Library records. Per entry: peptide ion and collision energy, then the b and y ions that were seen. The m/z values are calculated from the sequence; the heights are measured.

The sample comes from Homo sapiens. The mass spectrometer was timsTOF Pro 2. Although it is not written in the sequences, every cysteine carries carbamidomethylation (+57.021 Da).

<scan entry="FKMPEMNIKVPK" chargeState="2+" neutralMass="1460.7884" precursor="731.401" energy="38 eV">
<mz_values>1218.64 1186.63 1119.57 1055.59 991.47 958.54 829.50 764.35 407.21 343.23 276.17 244.17</mz_values>
<intensity_values>100 50 8 8 80 49 64 39 72 40 79 84</intensity_values>
<annotation>"b10" "y10" "b9" "y9" "b8" "y8" "y7" "b6" "b3" "y3" "b2" "y2"</annotation>
</scan>

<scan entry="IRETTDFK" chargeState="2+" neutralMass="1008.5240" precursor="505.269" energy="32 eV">
<mz_values>896.45 863.43 740.35 716.36 601.33 510.26 500.28 409.21 399.24 294.18 270.19</mz_values>
<intensity_values>22 35 14 100 12 5 9 8 8 28 3</intensity_values>
<annotation>"y7" "b7" "y6" "b6" "b5" "y4" "b4" "y3" "b3" "y2" "b2"</annotation>
</scan>

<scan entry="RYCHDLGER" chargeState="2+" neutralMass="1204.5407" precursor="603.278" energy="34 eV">
<mz_values>1049.45 1031.44 845.37 732.29 617.26 474.27 361.18</mz_values>
<intensity_values>49 12 27 76 72 100 83</intensity_values>
<annotation>"y8" "b8" "b6" "b5" "b4" "y4" "y3"</annotation>
</scan>

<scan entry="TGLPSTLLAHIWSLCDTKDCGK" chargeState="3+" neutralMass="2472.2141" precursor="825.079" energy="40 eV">
<mz_values>1482.67 1369.59 1183.51 1104.64 1101.54 1096.48 1053.01 1009.50 983.39 958.97 902.43 883.45 845.89 825.94 823.36 810.37 708.33 689.38 685.30 607.29 496.28 479.19 369.21 364.16 272.16</mz_values>
<intensity_values>21 26 24 32 59 44 46 29 41 32 73 41 44 33 28 48 28 56 52 42 100 72 30 22 44</intensity_values>
<annotation>"y12" "y11" "y10" "b11" "y19²⁺" "y9" "y18²⁺" "y17²⁺" "y8" "y16²⁺" "y15²⁺" "b16²⁺" "y14²⁺" "b15²⁺" "y7" "y13²⁺" "y6" "b13²⁺" "y11²⁺" "y5" "b10²⁺" "y4" "b4" "y3" "b3"</annotation>
</scan>

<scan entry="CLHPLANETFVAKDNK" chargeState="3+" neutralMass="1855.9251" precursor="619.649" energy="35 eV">
<mz_values>1349.71 1236.62 1183.56 1165.58 1051.54 1036.49 935.44 922.50 855.92 821.45 806.40 798.90 792.41 723.88 692.35 675.36 674.38 641.82 621.32 618.81 575.31 518.75 508.23 504.28 461.75 411.18 376.18 261.16</mz_values>
<intensity_values>14 28 39 39 40 37 100 36 46 41 30 34 52 58 66 6 54 51 91 22 66 78 59 89 50 87 59 77</intensity_values>
<annotation>"y12" "y11" "b10" "y10" "y9" "b9" "b8" "y8" "b15²⁺" "y7" "b7" "b14²⁺" "y14²⁺" "y13²⁺" "b6" "y12²⁺" "y6" "b11²⁺" "b5" "y11²⁺" "y5" "b9²⁺" "b4" "y4" "y8²⁺" "b3" "y3" "y2"</annotation>
</scan>